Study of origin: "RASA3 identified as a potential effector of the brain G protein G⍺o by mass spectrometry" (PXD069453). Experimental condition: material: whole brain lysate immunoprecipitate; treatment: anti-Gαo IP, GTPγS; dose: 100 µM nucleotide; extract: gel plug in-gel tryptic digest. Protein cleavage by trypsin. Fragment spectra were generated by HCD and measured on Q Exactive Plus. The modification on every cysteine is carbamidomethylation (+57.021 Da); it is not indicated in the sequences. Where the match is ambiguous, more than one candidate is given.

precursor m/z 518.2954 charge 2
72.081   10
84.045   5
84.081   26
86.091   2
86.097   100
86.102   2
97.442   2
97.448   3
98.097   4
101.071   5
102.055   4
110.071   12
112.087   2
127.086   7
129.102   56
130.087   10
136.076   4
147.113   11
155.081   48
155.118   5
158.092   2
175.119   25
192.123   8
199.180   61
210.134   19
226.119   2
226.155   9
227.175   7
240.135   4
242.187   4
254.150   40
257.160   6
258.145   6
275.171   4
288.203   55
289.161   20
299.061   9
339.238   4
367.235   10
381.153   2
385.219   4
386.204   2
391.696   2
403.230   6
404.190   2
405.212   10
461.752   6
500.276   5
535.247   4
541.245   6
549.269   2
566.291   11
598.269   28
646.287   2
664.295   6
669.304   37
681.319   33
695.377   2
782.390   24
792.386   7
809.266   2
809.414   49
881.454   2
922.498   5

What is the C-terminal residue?
Lysine, written K.

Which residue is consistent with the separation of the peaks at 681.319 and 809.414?
The spacing of 128.095 matches lysine (K), whose residue mass is 128.095.

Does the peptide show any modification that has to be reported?
No, there is none to report.

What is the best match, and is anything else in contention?
LIKDYQQK
Conf.: 99%

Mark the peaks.
86.097 (L/I immonium), 199.180 (a2), 129.102 (y1-H2O), 809.414 (y6), 681.319 (y5), 84.081 (K-NH3 immonium), 147.113 (y1), 566.291 (y4), 130.087 (y1-NH3), 405.212 (y6++), 792.386 (y6-NH3), 227.175 (b2), 258.145 (y2-NH3), 257.160 (y2-H2O), 403.230 (y3), 461.752 (y7++), 664.295 (y5-NH3), 922.498 (y7), 84.045 (Q-NH3 immonium), 101.071 (Q immonium), 535.247 (int. KDYQ), 275.171 (y2), 136.076 (Y immonium), 385.219 (y3-H2O), 386.204 (y3-NH3), 549.269 (y4-NH3)